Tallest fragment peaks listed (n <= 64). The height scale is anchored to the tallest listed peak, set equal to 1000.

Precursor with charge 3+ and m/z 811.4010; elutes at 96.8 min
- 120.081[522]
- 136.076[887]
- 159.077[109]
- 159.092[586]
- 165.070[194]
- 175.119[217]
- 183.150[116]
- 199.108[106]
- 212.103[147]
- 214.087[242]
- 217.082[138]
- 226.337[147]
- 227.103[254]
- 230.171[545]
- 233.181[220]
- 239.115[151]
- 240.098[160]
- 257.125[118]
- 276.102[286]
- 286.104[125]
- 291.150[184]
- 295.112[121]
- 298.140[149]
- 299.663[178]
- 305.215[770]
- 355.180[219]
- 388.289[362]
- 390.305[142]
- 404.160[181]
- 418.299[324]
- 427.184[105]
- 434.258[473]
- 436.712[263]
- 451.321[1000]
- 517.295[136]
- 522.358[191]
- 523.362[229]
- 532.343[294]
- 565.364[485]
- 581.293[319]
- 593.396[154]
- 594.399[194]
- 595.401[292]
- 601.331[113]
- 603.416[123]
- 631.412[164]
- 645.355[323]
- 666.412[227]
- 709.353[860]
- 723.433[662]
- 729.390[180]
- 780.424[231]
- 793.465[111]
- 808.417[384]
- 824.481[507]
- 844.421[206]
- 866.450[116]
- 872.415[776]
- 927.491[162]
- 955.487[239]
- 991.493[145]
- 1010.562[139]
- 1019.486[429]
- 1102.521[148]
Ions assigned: imm(F) (120.081); imm(Y) (136.076); internal-TG (159.077); imm(W) (159.092); internal-QQ (257.125); internal-M(+15.99)Q (276.102); internal-FM(+15.99) (295.112); intact tag (305.215); internal-M(+15.99)QQ (404.160); b1 (434.258); y1 (451.321); b2-CH4SO (517.295); y2 (565.364); b2 (581.293); b3-CH4SO (645.355); y3 (666.412); b3 (709.353); y4 (723.433); b4-CH4SO (808.417); y5 (824.481); a4 (844.421); b4 (872.415); b5-CH4SO (955.487); a5 (991.493); y6 (1010.562); b5 (1019.486); b6-CH4SO (1102.521)
Shortlist:
* (+304.21)-EM(+15.99)QYFM(+15.99)QQWTGTNK(+304.21) | firm, 99%
Modifications: a TMTpro tag on the N-terminus, oxidation on M2, oxidation on M6 and a TMTpro tag on K14 | Intensity explained: 60% | Bond coverage: 11 of 13 | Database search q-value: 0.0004 | Protein match: Microtubule-associated protein 1B (Map1b, P15205) | Protein positions: 433-446 | Neutral mass: 2431.181 Da

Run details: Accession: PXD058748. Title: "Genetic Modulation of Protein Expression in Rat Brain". The sample comes from Rattus norvegicus. Sample details: material: whole brain. Digestion was done with trypsin. The measurements used Orbitrap Fusion as the mass spectrometer and HCD for fragmentation.